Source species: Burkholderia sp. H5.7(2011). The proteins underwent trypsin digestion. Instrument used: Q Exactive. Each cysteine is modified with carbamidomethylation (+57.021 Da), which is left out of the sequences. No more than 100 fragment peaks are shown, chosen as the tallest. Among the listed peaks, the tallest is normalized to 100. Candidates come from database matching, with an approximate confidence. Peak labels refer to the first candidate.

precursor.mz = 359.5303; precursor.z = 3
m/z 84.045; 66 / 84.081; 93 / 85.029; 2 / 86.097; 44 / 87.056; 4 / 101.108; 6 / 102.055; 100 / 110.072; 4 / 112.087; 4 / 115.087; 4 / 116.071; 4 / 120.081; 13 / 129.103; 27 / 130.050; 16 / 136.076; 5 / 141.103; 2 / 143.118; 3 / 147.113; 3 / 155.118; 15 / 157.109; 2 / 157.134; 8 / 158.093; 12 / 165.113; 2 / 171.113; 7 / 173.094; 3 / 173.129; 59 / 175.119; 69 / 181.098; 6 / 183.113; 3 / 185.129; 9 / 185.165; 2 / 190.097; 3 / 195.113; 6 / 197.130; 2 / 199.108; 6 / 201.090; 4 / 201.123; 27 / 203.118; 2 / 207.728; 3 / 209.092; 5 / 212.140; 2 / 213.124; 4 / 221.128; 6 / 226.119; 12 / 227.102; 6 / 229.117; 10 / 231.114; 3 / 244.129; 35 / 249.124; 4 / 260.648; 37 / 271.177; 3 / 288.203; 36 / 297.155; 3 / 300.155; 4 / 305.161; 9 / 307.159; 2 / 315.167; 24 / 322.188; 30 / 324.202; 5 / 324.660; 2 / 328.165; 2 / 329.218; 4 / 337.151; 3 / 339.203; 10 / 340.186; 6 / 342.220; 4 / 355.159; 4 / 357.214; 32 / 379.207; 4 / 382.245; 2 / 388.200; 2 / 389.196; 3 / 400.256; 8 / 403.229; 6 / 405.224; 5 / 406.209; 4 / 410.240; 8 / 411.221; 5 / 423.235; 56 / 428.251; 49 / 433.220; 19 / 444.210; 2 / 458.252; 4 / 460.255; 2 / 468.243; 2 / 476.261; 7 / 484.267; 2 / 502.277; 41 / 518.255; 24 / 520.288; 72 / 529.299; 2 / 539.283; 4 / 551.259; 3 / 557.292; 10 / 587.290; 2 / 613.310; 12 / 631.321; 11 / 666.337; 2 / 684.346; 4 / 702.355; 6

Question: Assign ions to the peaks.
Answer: 175.119 is y1 +R | 322.188 is y2 +F | 423.235 is y3 +T | 520.288 is y4 +P | 260.648 is y4^2 | 244.129 is b2 +KD | 357.214 is b3 +I | 428.251 is b4 +A | 557.292 is b5 +E | 157.109 is y1-H2O | 158.093 is y1-NH3 | 305.161 is y2-NH3 | 405.224 is y3-H2O | 406.209 is y3-NH3 | 203.118 is y3-H2O^2 | 502.277 is y4-H2O | 631.321 is y5-H2O | 702.355 is y6-H2O | 226.119 is b2-H2O | 227.102 is b2-NH3 | 339.203 is b3-H2O | 340.186 is b3-NH3 | 410.240 is b4-H2O | 411.221 is b4-NH3 | 539.283 is b5-H2O | 101.108 is a1 | 329.218 is a3 | 400.256 is a4 | 529.299 is a5 | 157.134 is internal IA-CO | 171.113 is internal PT-CO | 181.098 is internal PT-H2O | 185.129 is internal IA | 199.108 is internal PT | 201.123 is internal DI-CO | 221.128 is internal TF-CO | 229.117 is internal DI | 231.114 is internal TF-H2O | 249.124 is internal TF | 300.155 is internal DIA | 84.045 is imm(E-H2O) | 84.081 is imm(K-NH3) | 86.097 is imm(L/I) | 102.055 is imm(E) | 112.087 is imm(R-NH3) | 120.081 is imm(F)

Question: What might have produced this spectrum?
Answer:
- KDIAEPTFR | high, 99%

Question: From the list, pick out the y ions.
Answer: y1, y2, y3 and y4.

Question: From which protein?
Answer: UPF0229 protein BGV66_15360 (BGV66_15360, A0A107YM40, Burkholderia ubonensis), residues 58 to 66; it is shared, with other genes numbering 2.

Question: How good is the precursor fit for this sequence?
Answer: m/z (calc) = 359.5293; error = +2.7 ppm.